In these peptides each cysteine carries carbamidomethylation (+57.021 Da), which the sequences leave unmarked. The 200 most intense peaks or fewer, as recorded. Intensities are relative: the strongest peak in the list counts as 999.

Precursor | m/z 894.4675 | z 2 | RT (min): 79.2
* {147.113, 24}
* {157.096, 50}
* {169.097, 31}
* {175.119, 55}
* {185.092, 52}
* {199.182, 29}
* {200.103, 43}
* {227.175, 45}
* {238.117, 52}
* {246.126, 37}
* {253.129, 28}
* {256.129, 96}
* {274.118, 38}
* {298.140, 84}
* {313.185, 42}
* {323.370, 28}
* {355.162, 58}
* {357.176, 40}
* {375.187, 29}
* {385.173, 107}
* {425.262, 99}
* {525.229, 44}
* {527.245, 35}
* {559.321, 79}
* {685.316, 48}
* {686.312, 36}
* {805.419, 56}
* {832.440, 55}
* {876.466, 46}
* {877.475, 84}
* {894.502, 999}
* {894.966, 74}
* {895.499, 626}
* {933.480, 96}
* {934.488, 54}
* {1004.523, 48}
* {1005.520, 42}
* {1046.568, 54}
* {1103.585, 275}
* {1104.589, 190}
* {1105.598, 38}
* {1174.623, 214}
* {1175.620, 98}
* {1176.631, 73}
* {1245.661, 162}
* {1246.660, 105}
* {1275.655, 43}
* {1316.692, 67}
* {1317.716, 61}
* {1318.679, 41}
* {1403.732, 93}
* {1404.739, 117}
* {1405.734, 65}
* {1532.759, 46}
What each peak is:
147.113: y1 +K
805.419: y9
876.466: y10 +A
1004.523: y11 +Q
1103.585: y12 +V
1275.655: y14 +AT
1404.739: y15 +E
200.103: b2 +QA
313.185: b3 +L
1005.520: y11 13C
1104.589: y12 13C
1105.598: y12 13C2
1405.734: y15 13C
Sequences that fit:
* QALAEATVQAAGMAATGVK: 95%
Modified residues: none
Molecular formula: C75H130N22O26S
Theoretical neutral mass: 1786.9247 Da
Explained intensity: 20%
Bond coverage: 9 of 18
Taxon: Homo sapiens
Precursor neutral mass: 1786.920 Da

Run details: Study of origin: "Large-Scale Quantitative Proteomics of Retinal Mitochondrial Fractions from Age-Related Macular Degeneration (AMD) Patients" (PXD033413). The specimen is from Homo sapiens. Experimental condition: material: retinal pigment epithelium, organelle-enriched fraction; clinical group: early AMD (Minnesota Grading System stage 2). Peptides were generated by digestion with trypsin. The measurements were made on Orbitrap Fusion Lumos.